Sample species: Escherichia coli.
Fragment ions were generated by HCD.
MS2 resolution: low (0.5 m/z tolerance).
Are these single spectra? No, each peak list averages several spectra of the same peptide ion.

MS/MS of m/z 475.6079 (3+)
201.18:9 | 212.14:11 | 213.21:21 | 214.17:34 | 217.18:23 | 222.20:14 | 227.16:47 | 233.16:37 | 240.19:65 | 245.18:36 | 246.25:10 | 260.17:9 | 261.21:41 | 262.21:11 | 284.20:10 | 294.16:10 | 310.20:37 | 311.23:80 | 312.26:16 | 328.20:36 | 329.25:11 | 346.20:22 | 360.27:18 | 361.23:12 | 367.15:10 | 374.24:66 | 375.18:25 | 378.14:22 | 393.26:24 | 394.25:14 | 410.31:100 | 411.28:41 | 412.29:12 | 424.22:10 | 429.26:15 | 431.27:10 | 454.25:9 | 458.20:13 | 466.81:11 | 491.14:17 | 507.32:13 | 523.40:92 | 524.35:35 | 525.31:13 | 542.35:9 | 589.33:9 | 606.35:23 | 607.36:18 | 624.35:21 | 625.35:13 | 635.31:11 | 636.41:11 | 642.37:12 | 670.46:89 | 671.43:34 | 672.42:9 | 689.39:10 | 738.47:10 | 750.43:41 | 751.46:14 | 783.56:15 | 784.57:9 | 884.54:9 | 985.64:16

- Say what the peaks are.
  523.40  y5
670.46  y6
311.23  b3
524.35  y5 M+1
671.43  y6 M+1
214.17  b2
217.18  y2-17
606.35  y11(2+)
378.14  b7(2+)
985.64  y9
783.56  y7
642.37  b6
294.16  b3-17
884.54  y8
784.57  y7 M+1

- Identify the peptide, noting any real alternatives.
  1. VNPETTLFL(+6)VASK, secure, 99%

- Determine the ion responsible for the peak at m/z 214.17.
  m/z: 214.17 | Ion: b2 | Description: the first 2 residues (VN), charge 1+